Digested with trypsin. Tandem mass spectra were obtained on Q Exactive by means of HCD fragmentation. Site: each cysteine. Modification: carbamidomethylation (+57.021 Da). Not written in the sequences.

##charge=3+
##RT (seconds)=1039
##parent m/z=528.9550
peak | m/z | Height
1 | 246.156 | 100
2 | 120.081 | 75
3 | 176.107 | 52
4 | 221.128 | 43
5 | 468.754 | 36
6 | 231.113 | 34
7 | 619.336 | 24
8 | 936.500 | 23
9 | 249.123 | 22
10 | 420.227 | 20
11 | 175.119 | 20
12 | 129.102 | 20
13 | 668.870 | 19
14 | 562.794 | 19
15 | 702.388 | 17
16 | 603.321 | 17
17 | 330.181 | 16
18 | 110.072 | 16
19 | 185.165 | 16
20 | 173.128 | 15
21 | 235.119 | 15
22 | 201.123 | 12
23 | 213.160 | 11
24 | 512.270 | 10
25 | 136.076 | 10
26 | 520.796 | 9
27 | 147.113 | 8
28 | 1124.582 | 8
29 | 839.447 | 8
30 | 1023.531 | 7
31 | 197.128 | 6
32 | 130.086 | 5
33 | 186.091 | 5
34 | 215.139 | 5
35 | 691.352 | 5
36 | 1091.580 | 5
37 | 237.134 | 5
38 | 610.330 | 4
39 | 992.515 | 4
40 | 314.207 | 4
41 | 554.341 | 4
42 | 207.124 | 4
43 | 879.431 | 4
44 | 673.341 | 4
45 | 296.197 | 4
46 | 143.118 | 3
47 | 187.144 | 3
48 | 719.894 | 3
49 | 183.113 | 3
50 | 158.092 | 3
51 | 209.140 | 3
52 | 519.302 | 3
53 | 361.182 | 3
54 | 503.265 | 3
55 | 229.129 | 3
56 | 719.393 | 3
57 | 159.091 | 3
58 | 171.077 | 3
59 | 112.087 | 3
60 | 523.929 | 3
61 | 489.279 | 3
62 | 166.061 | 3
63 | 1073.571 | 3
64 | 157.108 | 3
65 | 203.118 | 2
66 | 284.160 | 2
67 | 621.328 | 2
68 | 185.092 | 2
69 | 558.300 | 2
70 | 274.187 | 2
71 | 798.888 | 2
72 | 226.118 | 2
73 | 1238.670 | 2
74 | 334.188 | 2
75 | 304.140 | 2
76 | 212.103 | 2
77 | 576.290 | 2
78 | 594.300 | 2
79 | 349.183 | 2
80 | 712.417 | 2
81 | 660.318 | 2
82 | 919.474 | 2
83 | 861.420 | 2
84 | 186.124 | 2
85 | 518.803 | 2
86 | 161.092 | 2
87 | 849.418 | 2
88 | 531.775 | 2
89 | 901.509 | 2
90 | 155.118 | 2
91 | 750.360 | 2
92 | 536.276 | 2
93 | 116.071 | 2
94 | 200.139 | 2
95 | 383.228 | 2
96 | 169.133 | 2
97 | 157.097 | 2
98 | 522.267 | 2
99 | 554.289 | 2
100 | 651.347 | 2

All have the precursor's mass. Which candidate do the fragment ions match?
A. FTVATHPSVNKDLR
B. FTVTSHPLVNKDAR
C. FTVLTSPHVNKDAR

Option C, FTVLTSPHVNKDAR. Matched b and y ions by option: 5 for A, 12 for B and 18 for C.

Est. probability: 0.99
Peak annotations: [(175.12, "y_1"), (246.16, "y_2"), (361.18, "y_3"), (489.28, "y_4"), (603.32, "y_5"), (702.39, "y_6"), (839.45, "y_7"), (420.23, "y_7++"), (936.50, "y_8"), (468.75, "y_8++"), (1023.53, "y_9"), (512.27, "y_9++"), (1124.58, "y_10"), (562.79, "y_10++"), (619.34, "y_11++"), (668.87, "y_12++"), (719.39, "y_13++"), (249.12, "b_2"), (157.11, "y_1-H2O"), (158.09, "y_1-NH3"), (229.13, "y_2-NH3"), (919.47, "y_8-NH3"), (503.27, "y_9-H2O++"), (610.33, "y_11-H2O++"), (231.11, "b_2-H2O"), (330.18, "b_3-H2O"), (221.13, "a_2"), (157.10, "int(SP-CO)"), (173.13, "int(TV-CO)"), (183.11, "int(TV-H2O)"), (185.09, "int(SP)"), (185.17, "int(VL-CO)"), (187.14, "int(LT-CO)"), (197.13, "int(LT-H2O)"), (201.12, "int(TV)"), (207.12, "int(PH-CO)"), (209.14, "int(HV-CO)"), (213.16, "int(VL)"), (215.14, "int(LT)"), (235.12, "int(PH)"), (237.13, "int(HV)"), (296.20, "int(TVL-H2O)"), (314.21, "int(TVL)"), (334.19, "int(PHV)"), (691.35, "int(PHVNKD)"), (110.07, "imm. H"), (112.09, "imm. R-NH3"), (120.08, "imm. F"), (719.89, "y_13++ isotope")]